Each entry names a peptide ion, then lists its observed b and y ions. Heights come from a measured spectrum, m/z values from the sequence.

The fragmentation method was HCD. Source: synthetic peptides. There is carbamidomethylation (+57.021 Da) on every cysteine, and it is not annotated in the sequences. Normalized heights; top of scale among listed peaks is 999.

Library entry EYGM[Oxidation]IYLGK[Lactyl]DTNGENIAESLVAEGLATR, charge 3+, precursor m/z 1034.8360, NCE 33
m/z 175.119 intensiteit 355 (y1)
m/z 276.167 intensiteit 173 (y2)
m/z 347.204 intensiteit 187 (y3)
m/z 460.288 intensiteit 115 (y4)
m/z 497.170 intensiteit 166 (b4)
m/z 517.309 intensiteit 532 (y5)
m/z 610.254 intensiteit 166 (b5)
m/z 646.352 intensiteit 343 (y6)
m/z 717.389 intensiteit 961 (y7)
m/z 773.317 intensiteit 143 (b6)
m/z 816.457 intensiteit 999 (y8)
m/z 886.401 intensiteit 228 (b7)
m/z 887.385 intensiteit 77 (b15^2)
m/z 929.541 intensiteit 275 (y9)
m/z 943.423 intensiteit 56 (b8)
m/z 943.927 intensiteit 130 (b16^2)
m/z 1016.573 intensiteit 500 (y10)
m/z 1143.539 intensiteit 86 (b9)
m/z 1145.616 intensiteit 590 (y11)
m/z 1216.653 intensiteit 910 (y12)
m/z 1329.737 intensiteit 156 (y13)
m/z 1443.780 intensiteit 104 (y14)
m/z 1473.657 intensiteit 200 (b12)

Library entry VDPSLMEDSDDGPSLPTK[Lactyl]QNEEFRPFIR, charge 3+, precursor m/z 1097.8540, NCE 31
m/z 175.119 intensiteit 187 (y1)
m/z 215.103 intensiteit 141 (b2)
m/z 218.139 intensiteit 9 (y3^2)
m/z 288.203 intensiteit 13 (y2)
m/z 312.155 intensiteit 60 (b3)
m/z 344.716 intensiteit 29 (y5^2)
m/z 399.187 intensiteit 116 (b4)
m/z 418.250 intensiteit 127 (y6^2)
m/z 482.772 intensiteit 25 (y7^2)
m/z 512.271 intensiteit 226 (b5)
m/z 532.324 intensiteit 112 (y4)
m/z 604.315 intensiteit 89 (y9^2)
m/z 643.312 intensiteit 123 (b6)
m/z 668.344 intensiteit 65 (y10^2)
m/z 768.402 intensiteit 49 (y11^2)
m/z 772.355 intensiteit 65 (b7)
m/z 818.926 intensiteit 56 (y12^2)
m/z 867.452 intensiteit 999 (y13^2)
m/z 887.382 intensiteit 20 (b8)
m/z 923.994 intensiteit 33 (y14^2)
m/z 964.536 intensiteit 10 (y7)
m/z 967.510 intensiteit 25 (y15^2)
m/z 974.414 intensiteit 13 (b9)
m/z 1016.037 intensiteit 265 (y16^2)
m/z 1044.547 intensiteit 921 (y17^2)
m/z 1102.061 intensiteit 249 (y18^2)
m/z 1159.574 intensiteit 89 (y19^2)
m/z 1203.090 intensiteit 323 (y20^2)
m/z 1204.467 intensiteit 12 (b11)
m/z 1207.622 intensiteit 22 (y9)
m/z 1260.604 intensiteit 500 (y21^2)
m/z 1261.489 intensiteit 5 (b12)
m/z 1302.568 intensiteit 2 (b23^2)
m/z 1325.125 intensiteit 555 (y22^2)
m/z 1358.542 intensiteit 2 (b13)
m/z 1390.645 intensiteit 498 (y23^2)
m/z 1447.187 intensiteit 146 (y24^2)
m/z 1490.703 intensiteit 74 (y25^2)
m/z 1539.230 intensiteit 150 (y26^2)

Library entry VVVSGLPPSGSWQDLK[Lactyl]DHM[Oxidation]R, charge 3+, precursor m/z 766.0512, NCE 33
m/z 175.119 intensiteit 57 (y1)
m/z 199.144 intensiteit 424 (b2)
m/z 298.213 intensiteit 52 (b3)
m/z 322.154 intensiteit 24 (y2)
m/z 385.245 intensiteit 9 (b4)
m/z 442.266 intensiteit 26 (b5)
m/z 459.213 intensiteit 152 (y3)
m/z 555.350 intensiteit 27 (b6)
m/z 574.240 intensiteit 29 (y4)
m/z 730.833 intensiteit 14 (y11^2)
m/z 774.349 intensiteit 50 (y12^2)
m/z 774.356 intensiteit 50 (y5)
m/z 822.875 intensiteit 147 (y13^2)
m/z 871.402 intensiteit 999 (y14^2)
m/z 887.440 intensiteit 61 (y6)
m/z 927.944 intensiteit 19 (y15^2)
m/z 956.455 intensiteit 12 (y16^2)
m/z 999.971 intensiteit 40 (y17^2)
m/z 1002.467 intensiteit 39 (y7)
m/z 1049.505 intensiteit 26 (y18^2)
m/z 1130.526 intensiteit 32 (y8)
m/z 1316.605 intensiteit 21 (y9)
m/z 1460.659 intensiteit 21 (y11)
m/z 1547.691 intensiteit 20 (y12)
m/z 1644.744 intensiteit 45 (y13)
m/z 1741.796 intensiteit 34 (y14)